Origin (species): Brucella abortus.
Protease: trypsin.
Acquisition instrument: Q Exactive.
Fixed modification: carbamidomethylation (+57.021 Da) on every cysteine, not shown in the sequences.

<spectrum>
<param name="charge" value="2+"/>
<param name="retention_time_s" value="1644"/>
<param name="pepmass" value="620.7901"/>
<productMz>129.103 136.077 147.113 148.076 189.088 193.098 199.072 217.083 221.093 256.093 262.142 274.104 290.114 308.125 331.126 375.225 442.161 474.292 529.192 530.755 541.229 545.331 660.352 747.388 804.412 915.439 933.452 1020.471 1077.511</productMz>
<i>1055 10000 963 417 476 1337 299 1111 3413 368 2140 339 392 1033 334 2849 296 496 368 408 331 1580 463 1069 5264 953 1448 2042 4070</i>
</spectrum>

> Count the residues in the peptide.
Number of residues: 12.

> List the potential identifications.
{"YGSEGSDAVLDK": "99%"}

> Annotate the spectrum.
imm. Y	136.077
y(8)	804.412
y(11)	1077.511
b(2)	221.093
y(3)	375.225
y(2)	262.142
y(5)	545.331
y(9)	933.452
a(2)	193.098
int(SE)	217.083
y(7)	747.388
y(1)-18	129.103
b(3)	308.125
y(1)	147.113
y(9)-18	915.439
y(4)	474.292
int(SE-28)	189.088
y(6)	660.352
b(3)-18	290.114
int(GSE-18)	256.093
int(GSE)	274.104
int(GSEG)	331.126
int(SE-18)	199.072

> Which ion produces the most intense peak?
The m/z 136.077 peak is imm. Y, meaning the immonium ion of tyrosine.

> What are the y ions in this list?
y1, y2, y3, y4, y5, y6, y7, y8, y9 and y11.

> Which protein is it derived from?
Transcription-repair-coupling factor (mfd, Q577X8), residues 558 to 569.